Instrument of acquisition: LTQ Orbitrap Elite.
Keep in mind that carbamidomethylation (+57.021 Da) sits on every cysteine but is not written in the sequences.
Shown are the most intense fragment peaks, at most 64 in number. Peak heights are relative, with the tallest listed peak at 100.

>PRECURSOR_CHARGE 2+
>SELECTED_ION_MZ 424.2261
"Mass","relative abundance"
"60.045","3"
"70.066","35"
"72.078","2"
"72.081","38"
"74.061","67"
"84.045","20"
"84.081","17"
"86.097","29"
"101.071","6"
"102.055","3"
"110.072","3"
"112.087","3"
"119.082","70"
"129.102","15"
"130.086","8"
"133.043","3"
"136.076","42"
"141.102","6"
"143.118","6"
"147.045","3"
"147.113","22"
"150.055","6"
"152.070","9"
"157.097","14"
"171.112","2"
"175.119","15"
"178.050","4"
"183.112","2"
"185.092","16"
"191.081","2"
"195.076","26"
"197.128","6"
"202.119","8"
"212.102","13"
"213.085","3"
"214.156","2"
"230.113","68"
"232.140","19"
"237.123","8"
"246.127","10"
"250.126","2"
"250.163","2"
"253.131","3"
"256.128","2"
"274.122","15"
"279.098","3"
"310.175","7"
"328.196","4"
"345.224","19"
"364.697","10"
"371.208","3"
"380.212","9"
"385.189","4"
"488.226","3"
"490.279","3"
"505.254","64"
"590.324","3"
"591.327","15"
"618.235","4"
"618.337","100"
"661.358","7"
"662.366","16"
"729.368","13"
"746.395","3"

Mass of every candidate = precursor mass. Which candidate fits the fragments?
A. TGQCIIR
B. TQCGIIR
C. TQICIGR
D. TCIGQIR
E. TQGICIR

TQICIGR, listed as C. Matched b and y ions: 2 for A, 4 for B, 8 for C, 2 for D and 4 for E.

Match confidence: very strong, 99%
Ion assignments: 175.12 y1, 232.14 y2, 345.22 y3, 505.25 y4, 253.13 y4++, 618.34 y5, 746.40 y6, 230.11 b2, 328.20 y3-NH3, 488.23 y4-NH3, 729.37 y6-NH3, 212.10 b2-H2O, 213.09 b2-NH3, 74.06 a1, 202.12 a2, 143.12 IG-CO internal, 171.11 IG internal, 246.13 IC-CO internal, 274.12 IC internal, 84.05 Imm-Q-NH3, 86.10 Imm-L/I, 101.07 Imm-Q, 112.09 Imm-R-NH3, 133.04 Imm-C(cam)